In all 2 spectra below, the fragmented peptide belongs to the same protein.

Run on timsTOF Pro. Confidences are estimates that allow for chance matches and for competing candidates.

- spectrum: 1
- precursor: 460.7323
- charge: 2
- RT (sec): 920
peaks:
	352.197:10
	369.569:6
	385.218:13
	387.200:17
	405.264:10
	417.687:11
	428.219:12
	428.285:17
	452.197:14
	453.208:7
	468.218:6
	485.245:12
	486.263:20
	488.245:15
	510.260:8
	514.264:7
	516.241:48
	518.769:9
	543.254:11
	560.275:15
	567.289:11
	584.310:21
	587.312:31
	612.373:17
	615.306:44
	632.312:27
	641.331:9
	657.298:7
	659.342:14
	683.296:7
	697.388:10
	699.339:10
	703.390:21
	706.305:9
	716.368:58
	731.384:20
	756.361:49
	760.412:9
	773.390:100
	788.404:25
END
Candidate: FGGVRDVGN [very high, 99%]
Matched peaks: 387.200 is y8²⁺ | 543.254 is y5-NH3 | 560.275 is y5 | 632.312 is b6 | 641.331 is y6-H2O | 659.342 is y6 | 699.339 is y7-NH3 | 703.390 is a7 | 716.368 is y7 | 731.384 is b7 | 756.361 is y8-NH3 | 760.412 is a8 | 773.390 is y8 | 788.404 is b8

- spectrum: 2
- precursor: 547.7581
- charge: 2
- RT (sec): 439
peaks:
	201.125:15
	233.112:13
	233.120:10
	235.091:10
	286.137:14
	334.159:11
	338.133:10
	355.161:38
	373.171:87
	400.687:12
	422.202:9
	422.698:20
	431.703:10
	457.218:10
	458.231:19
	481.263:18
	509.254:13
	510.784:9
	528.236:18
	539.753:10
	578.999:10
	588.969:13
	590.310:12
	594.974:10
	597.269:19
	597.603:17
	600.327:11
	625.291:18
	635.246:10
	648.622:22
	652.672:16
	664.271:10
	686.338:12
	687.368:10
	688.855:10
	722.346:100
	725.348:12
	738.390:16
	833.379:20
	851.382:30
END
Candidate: DKEPPHGTVD [very high, 99%]
Matched peaks: 233.112 is y2 | 334.159 is y3 | 355.161 is b3-H2O | 373.171 is b3 | 422.698 is b8-H2O²⁺ | 431.703 is b8²⁺ | 528.236 is y5 | 625.291 is y6 | 722.346 is y7 | 833.379 is y8-H2O | 851.382 is y8

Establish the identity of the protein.
Seed biotin-containing protein SBP65 (LOC101504303, A0A1S2XET4, Cicer arietinum).

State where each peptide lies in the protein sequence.
DKEPPHGTVD (40-49), FGGVRDVGN (106-114).

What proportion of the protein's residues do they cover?
The sequence coverage is 19 of 667 residues, equal to 3%.